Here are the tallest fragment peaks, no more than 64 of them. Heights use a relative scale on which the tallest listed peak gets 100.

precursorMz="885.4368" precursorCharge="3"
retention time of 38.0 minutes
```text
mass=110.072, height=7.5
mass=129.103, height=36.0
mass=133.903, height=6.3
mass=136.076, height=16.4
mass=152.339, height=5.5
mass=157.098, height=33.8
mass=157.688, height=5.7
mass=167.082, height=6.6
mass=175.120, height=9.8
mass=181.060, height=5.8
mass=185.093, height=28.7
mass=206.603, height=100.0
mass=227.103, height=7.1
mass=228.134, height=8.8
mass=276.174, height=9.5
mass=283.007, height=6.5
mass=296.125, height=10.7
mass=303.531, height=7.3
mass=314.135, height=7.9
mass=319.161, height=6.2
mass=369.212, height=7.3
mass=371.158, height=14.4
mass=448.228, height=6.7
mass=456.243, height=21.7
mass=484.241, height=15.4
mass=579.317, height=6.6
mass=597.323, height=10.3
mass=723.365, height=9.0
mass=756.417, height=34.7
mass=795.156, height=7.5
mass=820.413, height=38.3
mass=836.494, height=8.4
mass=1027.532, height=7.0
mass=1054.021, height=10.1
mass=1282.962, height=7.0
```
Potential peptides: {"SPEGIIVQFKYGEDGVDPM[Oxidation]KSWR": 0.90}
Modifications: oxidation on M19
Chemical formula: C119H180N30O37S
Precursor error: +1.5 ppm
Bonds covered: 9 of 22
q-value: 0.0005
Precursor neutral mass: 2653.289 Da
Residues whose order the peaks leave open: S1-P2, V7-D17, M19-K20, S21-W22
Peak identities:
175.120: y1
448.228: y3
723.365: y5
820.413: y6
185.093: b2
314.135: b3
371.158: b4
484.241: b5
597.323: b6
756.417: y6-CH4SO
1027.532: y9-CH4SO
167.082: b2-H2O
296.125: b3-H2O
579.317: b6-H2O
157.098: a2
456.243: a5
227.103: int(PE)
228.134: int(VQ)
136.076: immonium Y

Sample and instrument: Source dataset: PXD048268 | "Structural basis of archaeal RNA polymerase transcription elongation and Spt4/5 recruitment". The sample is from Pyrococcus furiosus. Experimental condition: material: His-tag affinity eluate from cell lysate; genotype: His-tagged rpoD (RNA polymerase subunit D); treatment: pulldown bait: His-tagged RNA polymerase; time: 12 hours growth; medium: half-strength SME with yeast extract, peptone, pyruvate; setting: 95 °C, anaerobic. The enzyme used for digestion was trypsin. Mass spectrometer: Q Exactive HF.